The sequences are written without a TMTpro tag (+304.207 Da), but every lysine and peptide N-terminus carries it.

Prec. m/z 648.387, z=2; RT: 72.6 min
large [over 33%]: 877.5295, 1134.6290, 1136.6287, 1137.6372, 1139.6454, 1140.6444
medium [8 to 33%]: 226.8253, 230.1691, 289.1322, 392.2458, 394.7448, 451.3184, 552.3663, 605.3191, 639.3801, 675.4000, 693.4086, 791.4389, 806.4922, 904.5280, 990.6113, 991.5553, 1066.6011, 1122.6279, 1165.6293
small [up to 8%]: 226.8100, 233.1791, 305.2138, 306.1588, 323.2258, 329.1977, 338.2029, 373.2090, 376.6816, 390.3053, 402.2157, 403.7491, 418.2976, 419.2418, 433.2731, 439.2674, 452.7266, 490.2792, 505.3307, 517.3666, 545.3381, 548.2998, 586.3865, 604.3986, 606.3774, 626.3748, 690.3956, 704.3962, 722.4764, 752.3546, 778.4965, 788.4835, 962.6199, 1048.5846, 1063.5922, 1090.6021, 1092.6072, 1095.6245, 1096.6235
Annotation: 306.1588 y2 | 419.2418 y3 | 490.2792 y4 | 690.3956 y6 | 791.4389 y7 | 904.5280 y8 | 392.2458 b1 | 505.3307 b2 | 606.3774 b3 | 693.4086 b4 | 806.4922 b5 | 877.5295 b6 | 990.6113 b7 | 289.1322 y2-NH3 | 402.2157 y3-NH3 | 675.4000 b4-H2O | 788.4835 b5-H2O | 778.4965 a5 | 962.6199 a7 | 639.3801 precursor-H2O²⁺ | 373.2090 internal-TSLA | 305.2138 intact tag
Candidate: SITSLAIMR
Assignment confidence: low
Lower-ranked matches: SITSLALMR - very low
Mass alone cannot separate the I and L versions.

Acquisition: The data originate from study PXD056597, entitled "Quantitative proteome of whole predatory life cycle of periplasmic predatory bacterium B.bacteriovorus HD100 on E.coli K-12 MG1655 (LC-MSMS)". The sample comes from Bdellovibrio bacteriovorus HD100. Experimental condition: strain: HD100 and K-12 MG1655; material: cell pellet; genotype: wild type; medium: Ca/HEPES buffer. Enzyme used for proteolysis: trypsin. Spectra were acquired on Orbitrap Fusion Lumos.